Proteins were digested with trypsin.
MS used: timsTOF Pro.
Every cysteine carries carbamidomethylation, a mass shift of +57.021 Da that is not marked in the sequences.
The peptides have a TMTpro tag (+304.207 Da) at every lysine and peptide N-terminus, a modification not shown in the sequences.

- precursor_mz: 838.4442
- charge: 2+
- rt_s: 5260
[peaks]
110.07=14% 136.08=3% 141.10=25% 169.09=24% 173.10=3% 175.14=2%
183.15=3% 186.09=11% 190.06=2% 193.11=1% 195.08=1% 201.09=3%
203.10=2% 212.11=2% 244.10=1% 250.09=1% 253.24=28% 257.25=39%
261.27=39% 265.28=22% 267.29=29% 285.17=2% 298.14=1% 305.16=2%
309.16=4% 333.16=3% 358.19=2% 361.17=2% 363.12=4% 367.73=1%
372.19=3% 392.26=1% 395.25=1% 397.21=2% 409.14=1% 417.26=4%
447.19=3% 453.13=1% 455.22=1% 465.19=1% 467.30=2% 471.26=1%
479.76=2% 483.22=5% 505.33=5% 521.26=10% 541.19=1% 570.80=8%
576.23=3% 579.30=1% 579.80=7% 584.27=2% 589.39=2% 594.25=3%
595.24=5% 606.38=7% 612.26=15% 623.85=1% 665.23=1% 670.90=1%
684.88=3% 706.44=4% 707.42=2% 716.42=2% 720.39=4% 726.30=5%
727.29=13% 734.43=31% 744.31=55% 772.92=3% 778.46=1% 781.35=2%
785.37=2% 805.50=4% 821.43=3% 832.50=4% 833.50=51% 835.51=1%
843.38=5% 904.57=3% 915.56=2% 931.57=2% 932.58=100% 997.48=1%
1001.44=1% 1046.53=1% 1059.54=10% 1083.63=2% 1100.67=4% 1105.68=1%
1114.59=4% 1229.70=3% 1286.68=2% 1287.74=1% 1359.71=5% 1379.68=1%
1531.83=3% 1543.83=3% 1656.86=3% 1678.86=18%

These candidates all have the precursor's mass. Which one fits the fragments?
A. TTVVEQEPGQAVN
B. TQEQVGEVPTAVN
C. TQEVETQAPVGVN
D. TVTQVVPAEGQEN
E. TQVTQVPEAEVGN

Answer: D, TVTQVVPAEGQEN.

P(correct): 99%
Annotation:
932.58,b6
744.31,y7
833.50,b5
734.43,b4
612.26,int PAEGQE
727.29,y7-NH3
606.38,b3
505.33,b2
483.22,int PAEGQ
843.38,y8
726.30,y7-H2O
1100.67,b8
805.50,a5
706.44,a4
576.23,y5
1543.83,b12
1229.70,b9
447.19,y4
716.42,b4-H2O
1083.63,b8-NH3
298.14,int PAE
244.10,y2-H2O